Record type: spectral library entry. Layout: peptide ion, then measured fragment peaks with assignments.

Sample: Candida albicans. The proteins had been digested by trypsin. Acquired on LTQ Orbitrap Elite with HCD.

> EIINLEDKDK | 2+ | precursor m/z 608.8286
101.072 -> 8,
102.056 -> 14 "a1",
110.072 -> 17,
120.082 -> 8,
129.067 -> 9,
129.103 -> 40 "y1-H2O",
130.066 -> 6,
130.087 -> 14 "y1-NH3",
136.076 -> 16,
141.103 -> 5,
147.114 -> 24 "y1",
155.083 -> 4,
159.093 -> 18,
170.061 -> 7,
170.118 -> 4,
171.114 -> 9,
173.129 -> 12,
175.120 -> 13,
182.081 -> 7,
183.114 -> 7,
186.088 -> 8,
197.130 -> 21,
200.140 -> 11 "IN-CO internal",
201.125 -> 9,
209.093 -> 5,
215.140 -> 100 "a2",
223.109 -> 5,
225.124 -> 7 "b2-H2O",
226.120 -> 7,
228.136 -> 26 "IN internal",
240.135 -> 5,
243.135 -> 39 "b2",
244.133 -> 10 "y2-H2O",
250.120 -> 5,
258.146 -> 8,
259.106 -> 6,
262.141 -> 11 "y2",
278.116 -> 5,
279.136 -> 29,
285.088 -> 7,
338.210 -> 5 "b3-H2O",
345.177 -> 4,
357.180 -> 5 "NLE internal",
390.237 -> 12 "y3",
471.301 -> 4,
472.210 -> 5 "NLED internal",
487.764 -> 9 "y8^2",
505.266 -> 12 "y4",
599.827 -> 9 "parent-H2O^2",
601.286 -> 4,
616.298 -> 6 "y5-H2O",
619.303 -> 6,
634.307 -> 16 "y5",
715.329 -> 5,
733.347 -> 7,
747.394 -> 18 "y6",
844.410 -> 12 "y7-NH3",
845.466 -> 5,
848.369 -> 6,
861.436 -> 37 "y7",
919.408 -> 9,
957.502 -> 5 "y8-NH3",
974.521 -> 25 "y8",
1034.439 -> 7
Match confidence: 99%

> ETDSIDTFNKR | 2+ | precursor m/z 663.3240
102.056 -> 11 "a1",
110.072 -> 6,
120.082 -> 6 "Imm-F",
129.103 -> 81,
130.087 -> 15,
136.076 -> 27,
140.071 -> 18,
147.113 -> 22,
158.081 -> 9,
173.129 -> 21 "SI-CO internal",
175.072 -> 11 "DS-CO internal",
175.120 -> 29 "y1",
185.093 -> 18,
195.077 -> 24,
201.125 -> 5 "SI internal",
203.067 -> 8 "DS internal",
203.104 -> 18 "a2",
213.088 -> 25 "b2-H2O",
216.135 -> 5,
217.083 -> 8 "TD internal",
231.098 -> 9 "b2",
234.146 -> 21,
239.116 -> 5,
243.133 -> 7,
253.167 -> 5,
286.105 -> 4 "TDS-H2O internal",
303.214 -> 7 "y2",
304.115 -> 5 "TDS internal",
310.106 -> 8,
328.115 -> 16 "b3-H2O",
346.126 -> 6 "b3",
387.153 -> 10,
390.706 -> 4 "y6^2",
397.138 -> 17,
397.213 -> 9,
406.201 -> 6,
415.148 -> 24 "b4-H2O",
417.259 -> 10 "y3",
423.262 -> 5,
433.159 -> 9 "b4",
482.224 -> 4,
490.765 -> 14 "y8^2",
548.278 -> 11 "y9^2",
564.328 -> 12 "y4",
565.795 -> 11,
569.261 -> 6,
598.803 -> 9 "y10^2",
645.309 -> 5,
645.810 -> 6,
654.318 -> 19 "parent-H2O^2",
665.380 -> 69 "y5",
675.378 -> 5,
756.392 -> 13,
762.394 -> 7 "y6-H2O",
763.380 -> 9 "y6-NH3",
780.404 -> 100 "y6",
790.394 -> 4,
893.490 -> 23 "y7",
928.443 -> 38,
970.535 -> 4,
980.521 -> 24 "y8",
1002.490 -> 54,
1091.515 -> 6,
1095.546 -> 29 "y9"
Match confidence: 99%

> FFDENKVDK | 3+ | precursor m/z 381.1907
101.072 -> 2,
102.056 -> 3 "Imm-E",
103.055 -> 6,
110.072 -> 6,
112.088 -> 2,
115.088 -> 2,
120.082 -> 100 "Imm-F",
129.103 -> 17 "y1-H2O",
130.087 -> 7 "y1-NH3",
136.077 -> 4,
141.103 -> 3,
143.118 -> 3,
147.114 -> 9 "y1",
158.093 -> 2,
169.098 -> 4,
173.130 -> 3,
175.120 -> 10,
181.110 -> 4 "y3^2",
182.130 -> 3,
183.114 -> 4,
199.182 -> 2,
201.124 -> 2,
207.113 -> 2,
209.106 -> 6,
217.081 -> 2,
217.102 -> 2,
224.638 -> 2,
226.120 -> 3,
233.150 -> 2,
235.106 -> 3,
245.077 -> 2 "DE internal",
262.140 -> 4 "y2",
263.105 -> 2 "FD internal",
267.151 -> 4 "a2",
272.136 -> 3,
288.204 -> 2,
289.163 -> 7,
304.164 -> 1,
332.162 -> 3,
333.665 -> 2,
342.179 -> 2,
351.185 -> 2,
361.210 -> 2 "y3",
370.729 -> 2,
393.729 -> 3,
396.240 -> 3,
417.249 -> 2,
424.214 -> 2 "y7^2",
436.233 -> 4,
448.254 -> 5,
497.745 -> 1 "y8^2",
512.792 -> 2,
523.265 -> 3,
530.332 -> 2,
531.336 -> 4,
559.323 -> 5,
577.340 -> 2,
586.279 -> 1,
603.351 -> 2 "y5",
610.298 -> 3,
644.391 -> 3,
646.354 -> 8,
732.390 -> 2 "y6",
847.420 -> 3 "y7"
Match confidence: 99%